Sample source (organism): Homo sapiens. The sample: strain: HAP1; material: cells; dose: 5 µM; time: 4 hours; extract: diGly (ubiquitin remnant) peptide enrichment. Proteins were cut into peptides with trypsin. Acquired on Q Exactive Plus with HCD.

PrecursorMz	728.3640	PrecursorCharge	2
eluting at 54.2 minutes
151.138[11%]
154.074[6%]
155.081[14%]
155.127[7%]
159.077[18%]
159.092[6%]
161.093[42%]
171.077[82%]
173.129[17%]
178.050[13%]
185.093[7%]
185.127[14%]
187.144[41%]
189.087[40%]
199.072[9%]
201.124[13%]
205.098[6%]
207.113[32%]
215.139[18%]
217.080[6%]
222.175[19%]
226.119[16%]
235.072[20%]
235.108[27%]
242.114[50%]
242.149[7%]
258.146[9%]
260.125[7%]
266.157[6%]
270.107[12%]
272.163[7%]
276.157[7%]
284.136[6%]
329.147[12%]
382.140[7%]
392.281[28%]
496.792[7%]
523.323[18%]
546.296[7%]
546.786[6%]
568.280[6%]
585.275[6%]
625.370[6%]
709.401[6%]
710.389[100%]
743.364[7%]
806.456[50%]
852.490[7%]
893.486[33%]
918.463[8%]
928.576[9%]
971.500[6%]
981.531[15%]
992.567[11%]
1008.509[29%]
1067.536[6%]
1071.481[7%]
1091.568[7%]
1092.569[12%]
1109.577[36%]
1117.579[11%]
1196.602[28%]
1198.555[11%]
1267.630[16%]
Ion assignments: 151.138 (y1), 222.175 (y2), 392.281 (y4), 523.323 (y5), 709.401 (y6), 806.456 (y7), 893.486 (y8), 1008.509 (y9), 1196.602 (y11), 1267.630 (y12), 189.087 (b2), 260.125 (b3), 171.077 (b2-H2O), 242.114 (b3-H2O), 329.147 (b4-H2O), 161.093 (a2), 159.077 (internal SA), 185.093 (internal SP), 185.127 (internal LA), 199.072 (internal TD-H2O), 217.080 (internal TD), 242.149 (internal GLA), 159.092 (imm W)
Interpretation: TSASTDSPWMGLAK(+4) 0.90
Modifications: a SILAC label on K14 | Formula: C62H94[2H]4N16O22S | Theoretical neutral mass: 1454.7013 Da | Precursor error: +8.3 ppm | Backbone bonds with an ion: 10 of 13 | Species: Homo sapiens